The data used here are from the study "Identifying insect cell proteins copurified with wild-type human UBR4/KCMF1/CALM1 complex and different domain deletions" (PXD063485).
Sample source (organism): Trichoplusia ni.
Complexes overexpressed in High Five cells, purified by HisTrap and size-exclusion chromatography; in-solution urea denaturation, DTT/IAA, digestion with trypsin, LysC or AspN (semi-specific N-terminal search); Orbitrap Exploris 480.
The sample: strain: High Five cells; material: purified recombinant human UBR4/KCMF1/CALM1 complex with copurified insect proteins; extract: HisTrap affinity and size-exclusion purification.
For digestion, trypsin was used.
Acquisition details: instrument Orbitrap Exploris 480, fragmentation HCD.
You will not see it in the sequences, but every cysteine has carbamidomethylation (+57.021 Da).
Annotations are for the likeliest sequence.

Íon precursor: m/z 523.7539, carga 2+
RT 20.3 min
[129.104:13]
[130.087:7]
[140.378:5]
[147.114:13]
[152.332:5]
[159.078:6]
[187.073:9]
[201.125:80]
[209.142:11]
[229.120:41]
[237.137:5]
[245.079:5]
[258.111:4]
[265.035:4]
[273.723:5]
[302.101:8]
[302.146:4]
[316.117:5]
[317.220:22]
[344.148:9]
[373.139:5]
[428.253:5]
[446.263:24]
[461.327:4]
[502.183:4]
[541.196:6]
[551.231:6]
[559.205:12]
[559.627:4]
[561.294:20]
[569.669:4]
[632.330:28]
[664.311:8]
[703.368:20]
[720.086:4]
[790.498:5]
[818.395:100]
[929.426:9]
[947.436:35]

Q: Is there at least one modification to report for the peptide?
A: No, none to report.

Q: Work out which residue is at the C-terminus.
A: The residue is lysine (K).

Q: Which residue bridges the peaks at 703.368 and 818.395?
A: The difference is 115.027, which corresponds to aspartate (D), residue mass 115.027.

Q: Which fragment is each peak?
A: 129.104 [y1-H2O], 130.087 [y1-NH3], 147.114 [y1], 159.078 [DA-CO internal], 187.073 [DA internal], 201.125 [a2], 229.120 [b2], 245.079 [ED internal], 258.111 [DAA internal], 302.101 [DEG internal], 316.117 [EDA internal], 317.220 [y3], 344.148 [b3], 373.139 [DAAD internal], 428.253 [y4-H2O], 446.263 [y4], 561.294 [y5], 632.330 [y6], 703.368 [y7], 818.395 [y8], 929.426 [y9-H2O], 947.436 [y9]

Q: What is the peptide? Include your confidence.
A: VEDAADEGIK
Estimated probability: 0.99